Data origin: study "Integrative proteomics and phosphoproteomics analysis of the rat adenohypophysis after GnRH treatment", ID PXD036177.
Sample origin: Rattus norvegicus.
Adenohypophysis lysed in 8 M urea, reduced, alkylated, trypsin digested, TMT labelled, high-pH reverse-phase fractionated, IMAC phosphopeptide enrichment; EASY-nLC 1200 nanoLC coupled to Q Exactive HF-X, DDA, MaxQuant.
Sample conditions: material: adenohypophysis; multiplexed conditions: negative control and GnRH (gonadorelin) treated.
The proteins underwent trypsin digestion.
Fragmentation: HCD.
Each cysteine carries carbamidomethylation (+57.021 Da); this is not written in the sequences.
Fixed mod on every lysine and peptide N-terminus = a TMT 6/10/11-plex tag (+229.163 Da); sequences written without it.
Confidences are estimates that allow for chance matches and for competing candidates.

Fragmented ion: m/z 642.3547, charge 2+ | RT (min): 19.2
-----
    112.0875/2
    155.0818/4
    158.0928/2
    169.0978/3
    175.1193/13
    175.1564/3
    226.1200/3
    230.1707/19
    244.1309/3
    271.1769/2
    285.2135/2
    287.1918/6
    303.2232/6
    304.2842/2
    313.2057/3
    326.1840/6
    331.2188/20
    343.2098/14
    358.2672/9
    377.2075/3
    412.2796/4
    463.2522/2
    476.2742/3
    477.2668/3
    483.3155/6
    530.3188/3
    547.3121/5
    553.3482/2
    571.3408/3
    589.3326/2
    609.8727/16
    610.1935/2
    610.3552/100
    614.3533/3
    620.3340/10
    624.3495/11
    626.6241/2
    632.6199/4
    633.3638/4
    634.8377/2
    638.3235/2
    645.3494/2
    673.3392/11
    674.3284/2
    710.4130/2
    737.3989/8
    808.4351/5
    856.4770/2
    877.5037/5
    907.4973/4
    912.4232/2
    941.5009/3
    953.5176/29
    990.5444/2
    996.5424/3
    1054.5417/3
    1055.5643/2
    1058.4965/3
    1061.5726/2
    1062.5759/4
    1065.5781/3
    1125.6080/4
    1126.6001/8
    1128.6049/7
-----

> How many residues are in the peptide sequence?
The peptide has 10 residues.

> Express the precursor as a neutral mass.
1282.695 Da, where the mass equals 2 times (m/z − 1.00728).

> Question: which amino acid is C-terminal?
Arginine (R)

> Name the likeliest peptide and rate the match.
M(+15.99)VAPPAEPAR
Chance of being right: 99%

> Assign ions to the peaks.
  610.3552 precursor-CH4SO++
  230.1707 intact tag
  343.2098 y3
  175.1193 y1
  737.3989 y7
  483.3155 b3-CH4SO
  326.1840 y3-NH3
  547.3121 b3
  808.4351 y8
  877.5037 b7-CH4SO
  907.4973 y9
  412.2796 b2-CH4SO
  941.5009 b7
  377.2075 b1
  476.2742 b2
  112.0875 imm R-NH3
  158.0928 y1-NH3

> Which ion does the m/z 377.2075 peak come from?
Ion: b1. m/z: 377.2075. Corresponds to the first residue (M), charge 1+.